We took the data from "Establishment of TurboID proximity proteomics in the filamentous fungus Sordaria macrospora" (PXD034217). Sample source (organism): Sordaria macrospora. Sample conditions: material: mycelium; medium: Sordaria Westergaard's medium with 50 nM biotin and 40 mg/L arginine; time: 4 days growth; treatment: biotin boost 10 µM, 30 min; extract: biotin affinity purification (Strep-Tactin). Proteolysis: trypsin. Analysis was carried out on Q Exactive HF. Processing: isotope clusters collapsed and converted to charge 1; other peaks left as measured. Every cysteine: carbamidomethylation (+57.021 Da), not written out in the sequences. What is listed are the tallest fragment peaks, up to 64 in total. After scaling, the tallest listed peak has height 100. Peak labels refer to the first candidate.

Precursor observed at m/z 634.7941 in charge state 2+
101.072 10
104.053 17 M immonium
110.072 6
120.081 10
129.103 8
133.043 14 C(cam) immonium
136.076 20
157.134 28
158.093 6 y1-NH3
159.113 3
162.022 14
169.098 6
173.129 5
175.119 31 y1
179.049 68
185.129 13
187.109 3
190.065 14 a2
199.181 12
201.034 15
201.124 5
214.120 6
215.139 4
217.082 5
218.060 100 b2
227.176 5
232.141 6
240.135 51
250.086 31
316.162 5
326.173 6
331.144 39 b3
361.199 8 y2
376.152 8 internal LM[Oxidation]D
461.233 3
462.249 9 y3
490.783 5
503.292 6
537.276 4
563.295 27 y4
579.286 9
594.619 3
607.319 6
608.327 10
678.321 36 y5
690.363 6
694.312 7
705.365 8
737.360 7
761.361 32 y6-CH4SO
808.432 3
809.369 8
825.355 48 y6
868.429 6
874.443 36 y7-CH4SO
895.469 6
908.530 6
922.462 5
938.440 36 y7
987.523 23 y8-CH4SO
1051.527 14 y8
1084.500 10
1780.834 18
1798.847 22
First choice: GCLLM[Oxidation]DTTWR
Assignment confidence: 99%
Chemical formula: C53H85N15O17S2 | Theoretical neutral mass: 1267.5689 Da | Bond coverage: 8 of 9 | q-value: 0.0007 | From protein: Pyruvate carboxylase (SMACR_05967, A0A8S8ZUM7) | Location: 535-544 | Species: Sordaria macrospora | Order taken from the database: G1-C2